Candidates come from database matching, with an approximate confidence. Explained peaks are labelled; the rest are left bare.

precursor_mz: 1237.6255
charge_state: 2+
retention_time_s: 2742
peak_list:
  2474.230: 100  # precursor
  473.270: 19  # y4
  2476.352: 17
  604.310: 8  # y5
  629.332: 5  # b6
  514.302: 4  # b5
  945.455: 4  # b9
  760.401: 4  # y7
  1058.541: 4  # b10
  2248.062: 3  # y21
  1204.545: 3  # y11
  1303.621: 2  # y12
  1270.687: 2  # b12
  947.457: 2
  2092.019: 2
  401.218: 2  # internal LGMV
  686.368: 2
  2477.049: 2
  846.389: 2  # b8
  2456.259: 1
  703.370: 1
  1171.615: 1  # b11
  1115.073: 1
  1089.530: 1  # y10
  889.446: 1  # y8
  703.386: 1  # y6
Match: ILGMVDGC(cam)VLLVDAEEGVMPQTK
Est. probability: 99%
Elemental formula: C106H180N26O35S3
Calculated mass: 2473.2267 Da
Precursor mass error: +4.0 ppm
Matched intensity: 85%
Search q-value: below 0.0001
Source protein: Large ribosomal subunit assembly factor BipA (bipA, A0A0H3C6J8)
Taxon: Caulobacter vibrioides

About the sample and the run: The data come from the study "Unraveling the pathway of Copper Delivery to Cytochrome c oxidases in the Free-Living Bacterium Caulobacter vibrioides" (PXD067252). The sample under study is from Caulobacter vibrioides NA1000. Sample conditions: strain: NA1000; material: whole cells. The protease used was trypsin. MS instrument: timsTOF Pro.